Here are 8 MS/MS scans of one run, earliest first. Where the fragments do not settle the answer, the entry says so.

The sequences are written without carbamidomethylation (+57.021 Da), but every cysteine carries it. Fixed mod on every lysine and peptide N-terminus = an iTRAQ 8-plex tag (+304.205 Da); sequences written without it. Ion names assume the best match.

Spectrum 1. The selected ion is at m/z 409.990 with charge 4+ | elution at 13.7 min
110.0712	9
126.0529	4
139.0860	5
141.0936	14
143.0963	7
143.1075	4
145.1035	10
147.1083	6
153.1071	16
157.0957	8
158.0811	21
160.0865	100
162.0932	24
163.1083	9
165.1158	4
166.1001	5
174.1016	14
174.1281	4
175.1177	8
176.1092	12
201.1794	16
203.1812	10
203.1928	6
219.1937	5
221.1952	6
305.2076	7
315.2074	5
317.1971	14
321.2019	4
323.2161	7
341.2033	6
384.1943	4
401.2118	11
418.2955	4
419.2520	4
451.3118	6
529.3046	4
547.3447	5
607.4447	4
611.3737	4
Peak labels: y1 (175.12) | y3 (401.21) | y5 3+ (321.20) | b1 (418.30) | b2 (547.34) | y3-NH3 (384.19)
Proposed peptide: LEEQKPER, probability 90%
Calculated monoisotopic mass: 1635.9405 Da
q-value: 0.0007
Neutral mass: 1635.931 Da

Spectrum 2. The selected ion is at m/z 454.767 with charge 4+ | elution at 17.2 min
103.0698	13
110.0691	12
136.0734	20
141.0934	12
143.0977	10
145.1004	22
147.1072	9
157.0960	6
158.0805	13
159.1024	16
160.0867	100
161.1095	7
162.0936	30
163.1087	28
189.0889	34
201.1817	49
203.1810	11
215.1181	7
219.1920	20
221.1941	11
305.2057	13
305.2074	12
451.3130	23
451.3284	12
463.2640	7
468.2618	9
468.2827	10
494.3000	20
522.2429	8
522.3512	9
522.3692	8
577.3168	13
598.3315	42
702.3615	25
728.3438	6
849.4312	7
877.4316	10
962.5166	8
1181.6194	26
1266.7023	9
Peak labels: y1 (451.31) | y2 (522.35) | b1 (468.28) | b8 (1181.62) | imm. Y (136.07)
Proposed peptide: YTGTRPSNLAK, probability 90%
Calculated monoisotopic mass: 1815.0464 Da
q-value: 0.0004
Neutral mass: 1815.039 Da

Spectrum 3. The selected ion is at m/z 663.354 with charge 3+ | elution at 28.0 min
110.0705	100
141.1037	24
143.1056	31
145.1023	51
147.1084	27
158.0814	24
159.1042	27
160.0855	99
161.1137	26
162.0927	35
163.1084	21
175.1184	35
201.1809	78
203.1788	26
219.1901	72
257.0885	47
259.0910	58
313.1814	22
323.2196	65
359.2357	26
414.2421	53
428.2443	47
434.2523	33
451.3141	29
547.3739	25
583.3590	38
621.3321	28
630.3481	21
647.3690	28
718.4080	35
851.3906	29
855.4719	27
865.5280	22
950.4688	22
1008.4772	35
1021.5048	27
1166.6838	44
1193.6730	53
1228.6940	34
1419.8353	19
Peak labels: y1 (175.12) | y3 (359.24) | y5 (621.33) | b3 (647.37) | b4 (718.41) | b5 (855.47) | b5 2+ (428.24) | b3-NH3 (630.35) | imm. H (110.07)
Proposed peptide: RGEAHLAVNDFDLAR, probability 90%
Calculated monoisotopic mass: 1987.0542 Da
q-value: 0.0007
Neutral mass: 1987.040 Da

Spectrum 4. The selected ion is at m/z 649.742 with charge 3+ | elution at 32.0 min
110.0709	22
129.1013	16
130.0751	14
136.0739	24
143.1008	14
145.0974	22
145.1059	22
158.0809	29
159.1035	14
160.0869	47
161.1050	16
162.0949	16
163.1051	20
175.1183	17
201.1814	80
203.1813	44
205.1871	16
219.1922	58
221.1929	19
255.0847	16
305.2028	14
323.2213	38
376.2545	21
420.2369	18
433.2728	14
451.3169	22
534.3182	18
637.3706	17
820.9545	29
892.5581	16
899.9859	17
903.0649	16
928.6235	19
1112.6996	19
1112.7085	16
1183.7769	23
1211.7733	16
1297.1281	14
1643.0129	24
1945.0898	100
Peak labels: y3 (637.37) | y6 (892.56) | b8 (1112.71) | b9 (1211.77) | a9 (1183.78)
Proposed peptide: TLRPALVGVVKDA, probability 90%
Calculated monoisotopic mass: 1946.2138 Da
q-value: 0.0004
Neutral mass: 1946.204 Da

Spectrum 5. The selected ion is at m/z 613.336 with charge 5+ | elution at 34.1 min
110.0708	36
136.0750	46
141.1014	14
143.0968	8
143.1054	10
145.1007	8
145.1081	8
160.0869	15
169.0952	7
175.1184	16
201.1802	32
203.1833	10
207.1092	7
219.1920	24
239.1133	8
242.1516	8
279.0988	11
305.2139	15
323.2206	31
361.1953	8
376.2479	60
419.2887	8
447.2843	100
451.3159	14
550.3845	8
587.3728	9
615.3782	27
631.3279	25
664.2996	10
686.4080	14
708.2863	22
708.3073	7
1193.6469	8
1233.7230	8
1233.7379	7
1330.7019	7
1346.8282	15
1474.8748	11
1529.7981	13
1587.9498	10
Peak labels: y1 (175.12) | y5 (631.33) | y8 (1233.72) | y9 (1346.83) | y10 (1474.87) | y11 (1587.95) | b1 (376.25) | b2 (447.28) | b4 (615.38) | b5 (686.41) | a2 (419.29) | internal-AP-CO (141.10) | internal-AP (169.10) | internal-TH (239.11) | internal-YD (279.10) | imm. H (110.07) | imm. Y (136.08) | tag ion (305.21)
Proposed peptide: AAPAAYDASDTHLQILGKPVMER, probability 90%
Calculated monoisotopic mass: 3061.6480 Da
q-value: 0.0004
Neutral mass: 3061.644 Da

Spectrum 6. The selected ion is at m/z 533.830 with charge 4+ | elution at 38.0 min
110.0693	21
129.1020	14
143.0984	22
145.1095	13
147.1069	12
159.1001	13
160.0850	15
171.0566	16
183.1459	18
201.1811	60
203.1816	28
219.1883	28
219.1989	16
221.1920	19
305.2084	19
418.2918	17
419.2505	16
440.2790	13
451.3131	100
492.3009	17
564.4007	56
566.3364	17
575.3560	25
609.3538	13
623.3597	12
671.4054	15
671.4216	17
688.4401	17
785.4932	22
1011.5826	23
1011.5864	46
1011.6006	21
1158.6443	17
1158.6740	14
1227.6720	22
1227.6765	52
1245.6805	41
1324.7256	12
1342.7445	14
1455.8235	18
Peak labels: y1 (451.31) | y2 (564.40) | b1 (419.25) | b2 (575.36) | b3 (688.44) | b4 (785.49) | b6 (1011.59) | b7 (1158.64) | b8 (1245.68) | b9 (1342.74) | b10 (1455.82) | b3-NH3 (671.42) | b8-H2O (1227.68) | b9-H2O (1324.73)
Proposed peptide: NRLPPEFSPLIIK, probability 99%
Calculated monoisotopic mass: 2131.2979 Da
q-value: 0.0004
Neutral mass: 2131.291 Da

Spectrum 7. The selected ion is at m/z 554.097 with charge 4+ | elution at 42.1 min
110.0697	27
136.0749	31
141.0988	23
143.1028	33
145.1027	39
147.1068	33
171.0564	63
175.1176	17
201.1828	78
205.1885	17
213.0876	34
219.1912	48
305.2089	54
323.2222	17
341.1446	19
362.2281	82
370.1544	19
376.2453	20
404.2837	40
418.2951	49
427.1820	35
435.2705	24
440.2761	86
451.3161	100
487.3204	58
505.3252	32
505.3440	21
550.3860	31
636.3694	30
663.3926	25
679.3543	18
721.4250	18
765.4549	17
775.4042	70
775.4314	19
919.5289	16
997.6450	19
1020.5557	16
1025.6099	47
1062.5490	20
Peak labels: y1 (451.32) | b1 (404.28) | imm. H (110.07)
Proposed peptide: VPLALHSVVGQPFLK, probability 55%; else TSEVDLAKPLVK picked at isotope +1, probability 5%
More than one peptide fits the precursor and some of the fragments.
Neutral mass: 2212.359 Da

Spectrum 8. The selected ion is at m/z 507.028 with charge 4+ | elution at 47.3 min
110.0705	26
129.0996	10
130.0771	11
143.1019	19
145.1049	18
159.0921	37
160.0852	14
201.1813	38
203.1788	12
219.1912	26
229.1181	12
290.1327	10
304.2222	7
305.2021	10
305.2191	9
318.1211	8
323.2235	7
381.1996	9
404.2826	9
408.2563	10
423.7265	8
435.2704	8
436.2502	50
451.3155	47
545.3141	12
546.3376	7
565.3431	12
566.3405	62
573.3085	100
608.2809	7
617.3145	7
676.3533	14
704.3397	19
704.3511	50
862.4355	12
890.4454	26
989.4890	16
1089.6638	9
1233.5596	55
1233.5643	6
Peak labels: y1 (451.32) | y2 (566.34) | b1 (436.25) | b2 (573.31) | b3 (704.35) | b5 (989.49) | b7 (1233.56) | b7-H2O 2+ (608.28) | a1 (408.26) | a2 (545.31) | a3 (676.35) | internal-VE (229.12) | imm. H (110.07) | imm. W (159.09)
Proposed peptide: MHMWVEDLLDK, probability 90%
Calculated monoisotopic mass: 2024.0685 Da
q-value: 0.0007
Neutral mass: 2024.083 Da

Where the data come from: Species of origin: Mus musculus. An isogenic pair of normal and Ras-transformed NIH-3T3 mouse fibroblasts was used to test how three chemically different Hsp90 inhibitors (geldanamycin, PU-H71, pochoxime A) change the proteome, and whether transformed cells are more sensitive. Cells were treated at IC25 doses or with DMSO for 24 h, and the eight conditions were multiplexed with iTRAQ 8-plex in three biological experiments, each fractionated before LC-MS/MS. Sample details: material: cultured fibroblast cells; time: 24 h treatment; medium: DMEM with 10% fetal bovine serum; mixed in run: normal NIH-3T3 and Ras-transformed NIH-3T3 cells treated with vehicle (DMSO), geldanamycin, PU-H71 or pochoxime A. Proteolysis: trypsin. Spectrometer: TripleTOF 5600.